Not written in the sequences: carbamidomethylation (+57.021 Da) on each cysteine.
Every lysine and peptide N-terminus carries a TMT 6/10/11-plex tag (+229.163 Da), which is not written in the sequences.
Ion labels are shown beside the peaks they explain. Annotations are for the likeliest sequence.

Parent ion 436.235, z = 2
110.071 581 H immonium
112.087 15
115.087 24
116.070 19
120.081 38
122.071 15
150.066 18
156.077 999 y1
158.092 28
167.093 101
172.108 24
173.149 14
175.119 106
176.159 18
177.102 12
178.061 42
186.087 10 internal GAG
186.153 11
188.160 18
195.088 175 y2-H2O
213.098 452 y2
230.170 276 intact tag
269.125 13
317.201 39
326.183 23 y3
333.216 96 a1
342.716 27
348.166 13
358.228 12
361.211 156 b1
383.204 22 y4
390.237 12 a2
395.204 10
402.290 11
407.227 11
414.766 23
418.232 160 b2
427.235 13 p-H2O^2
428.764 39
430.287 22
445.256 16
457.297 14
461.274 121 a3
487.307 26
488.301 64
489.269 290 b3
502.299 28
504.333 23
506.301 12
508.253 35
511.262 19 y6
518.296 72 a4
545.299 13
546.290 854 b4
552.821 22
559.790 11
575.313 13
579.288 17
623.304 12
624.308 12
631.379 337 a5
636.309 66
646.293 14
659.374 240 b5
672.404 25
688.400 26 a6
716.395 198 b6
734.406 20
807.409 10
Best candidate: MGAGLGH
Confidence: firm, 98%
Chemical formula: C34[13C]4H63N10[15N]O10S
Calculated mass: 870.4585 Da
Share of listed intensity explained: 81%
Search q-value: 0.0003
Neutral mass: 870.455 Da
Cleavage: one end was not made by the enzyme

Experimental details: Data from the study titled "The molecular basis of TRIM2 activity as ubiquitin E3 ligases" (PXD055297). Species listed for the study: Homo sapiens and Mus musculus. The proteins were cleaved with trypsin. The data were collected using HCD fragmentation.